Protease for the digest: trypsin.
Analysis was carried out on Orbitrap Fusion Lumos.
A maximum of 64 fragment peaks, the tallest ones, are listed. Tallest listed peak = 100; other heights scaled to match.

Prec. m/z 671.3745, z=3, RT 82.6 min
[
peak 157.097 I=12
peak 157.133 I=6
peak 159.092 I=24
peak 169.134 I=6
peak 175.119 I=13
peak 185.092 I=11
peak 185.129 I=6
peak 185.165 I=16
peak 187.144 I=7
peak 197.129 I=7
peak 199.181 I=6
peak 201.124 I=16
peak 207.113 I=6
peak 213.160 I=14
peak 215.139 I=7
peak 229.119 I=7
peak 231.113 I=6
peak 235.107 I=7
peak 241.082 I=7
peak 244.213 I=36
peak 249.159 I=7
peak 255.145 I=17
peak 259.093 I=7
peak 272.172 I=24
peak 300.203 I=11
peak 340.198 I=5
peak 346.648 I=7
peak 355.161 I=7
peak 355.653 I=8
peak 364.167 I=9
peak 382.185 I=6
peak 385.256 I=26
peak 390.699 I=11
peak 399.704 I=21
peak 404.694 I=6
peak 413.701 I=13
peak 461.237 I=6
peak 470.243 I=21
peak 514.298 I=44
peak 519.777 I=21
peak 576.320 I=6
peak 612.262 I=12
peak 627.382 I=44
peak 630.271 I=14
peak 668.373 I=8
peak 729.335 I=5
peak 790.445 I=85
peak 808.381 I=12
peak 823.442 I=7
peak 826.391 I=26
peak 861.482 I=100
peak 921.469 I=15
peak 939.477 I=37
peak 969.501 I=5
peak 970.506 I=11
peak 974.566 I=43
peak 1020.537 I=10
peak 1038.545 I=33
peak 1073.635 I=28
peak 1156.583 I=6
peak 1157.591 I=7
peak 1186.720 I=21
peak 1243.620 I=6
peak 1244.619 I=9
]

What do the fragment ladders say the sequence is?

The neutral mass of the precursor (m/z 671.3745, 3+) is 2011.102 Da.

Reading the y ions from the C-terminus, with water plus a proton (19.018) as the start:
y1 175.119: +156.101 = R
y2 272.172: +97.053 = P
y3 385.256: +113.084 = L/I
y4 514.298: +129.042 = E
y5 627.382: +113.084 = L/I
y6 790.445: +163.063 = Y
y7 861.482: +71.037 = A
y8 974.566: +113.084 = L/I
y9 1073.635: +99.069 = V
y10 1186.720: +113.085 = L/I
Last y ion to whole peptide (MH+): 825.39 = an unresolved gap

b series | from N-terminus | start H+ (1.007):
b2 259.093: +258.086 = possibly E + E
b(n) 630.271: +371.178 = an unresolved gap
b(n) 826.391: +196.120 = a gap that may be P + V (this step gives no order)
b(n) 939.477: +113.086 = L/I
b(n) 1038.545: +99.068 = V

The steps fix (258.086 Da)(371.178 Da)(196.120 Da)LVLAYLELPR, where a mass stands for residues that they leave open. L = Leu or Ile.

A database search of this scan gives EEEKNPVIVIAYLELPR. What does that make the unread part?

Gap 258.086 -> EE (258.085)
Gap 371.178 -> EKN (371.180)
Gap 196.120 -> PV (196.121)
The whole peptide comes to 2011.099 Da, against 2011.102 measured.

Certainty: 0.99
Assigned peaks: 157.133 = internal IA-CO, 169.134 = internal PV-CO, 175.119 = y1, 185.129 = internal IA, 185.165 = internal VI-CO, 197.129 = internal PV, 207.113 = internal AY-CO, 213.160 = internal VI, 235.107 = internal AY, 241.082 = b2-H2O, 255.145 = y2-NH3, 259.093 = b2, 272.172 = y2, 340.198 = internal KNP, 355.161 = b6-H2O 2+, 355.653 = b6-NH3 2+, 364.167 = b6 2+, 385.256 = y3, 404.694 = b7-H2O 2+, 413.701 = b7 2+, 461.237 = b8-H2O 2+, 470.243 = b8 2+, 514.298 = y4, 519.777 = b9 2+, 576.320 = b10 2+, 612.262 = b5-H2O, 627.382 = y5, 630.271 = b5, 790.445 = y6, 808.381 = b7-H2O, 826.391 = b7, 861.482 = y7, 921.469 = b8-H2O, 939.477 = b8, 974.566 = y8, 1020.537 = b9-H2O, 1038.545 = b9, 1073.635 = y9, 1186.720 = y10